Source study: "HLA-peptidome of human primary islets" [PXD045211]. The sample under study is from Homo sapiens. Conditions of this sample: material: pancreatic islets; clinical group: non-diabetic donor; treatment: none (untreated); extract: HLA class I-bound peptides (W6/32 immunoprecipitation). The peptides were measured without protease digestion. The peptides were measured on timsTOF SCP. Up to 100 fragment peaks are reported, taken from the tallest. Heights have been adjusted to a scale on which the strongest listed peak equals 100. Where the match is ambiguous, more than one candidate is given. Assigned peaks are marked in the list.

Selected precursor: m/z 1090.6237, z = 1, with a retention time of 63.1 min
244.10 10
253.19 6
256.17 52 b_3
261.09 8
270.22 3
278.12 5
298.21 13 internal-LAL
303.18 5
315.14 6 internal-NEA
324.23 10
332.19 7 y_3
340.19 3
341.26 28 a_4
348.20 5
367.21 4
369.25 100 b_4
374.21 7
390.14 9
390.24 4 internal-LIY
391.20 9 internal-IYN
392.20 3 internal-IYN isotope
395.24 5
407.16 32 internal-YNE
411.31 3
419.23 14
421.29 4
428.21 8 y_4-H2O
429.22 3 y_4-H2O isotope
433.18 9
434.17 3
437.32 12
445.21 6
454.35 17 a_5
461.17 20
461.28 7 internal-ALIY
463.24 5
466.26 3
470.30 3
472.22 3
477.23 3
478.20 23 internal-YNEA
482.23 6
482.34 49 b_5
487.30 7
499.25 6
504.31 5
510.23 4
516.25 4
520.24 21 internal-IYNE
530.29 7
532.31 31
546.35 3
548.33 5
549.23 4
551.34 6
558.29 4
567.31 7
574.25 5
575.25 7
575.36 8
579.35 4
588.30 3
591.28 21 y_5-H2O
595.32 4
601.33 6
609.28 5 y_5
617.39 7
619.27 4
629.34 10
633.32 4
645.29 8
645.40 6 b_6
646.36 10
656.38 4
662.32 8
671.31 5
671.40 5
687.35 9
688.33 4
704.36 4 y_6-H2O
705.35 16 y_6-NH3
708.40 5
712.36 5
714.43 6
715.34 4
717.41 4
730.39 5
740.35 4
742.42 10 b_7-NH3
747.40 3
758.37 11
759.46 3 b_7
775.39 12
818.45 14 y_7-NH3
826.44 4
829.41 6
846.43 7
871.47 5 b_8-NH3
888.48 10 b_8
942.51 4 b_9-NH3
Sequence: ALALIYNEAL
ID confidence: 99%
PTMs: none
Share of listed intensity explained: 51%
Backbone bonds with an ion: 6 of 9
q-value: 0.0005
Protein: Protein S100-A6 (S100A6, P06703)
Protein positions: 79-88
Species: Homo sapiens
Order not shown by the fragments: A1-A3, A9-L10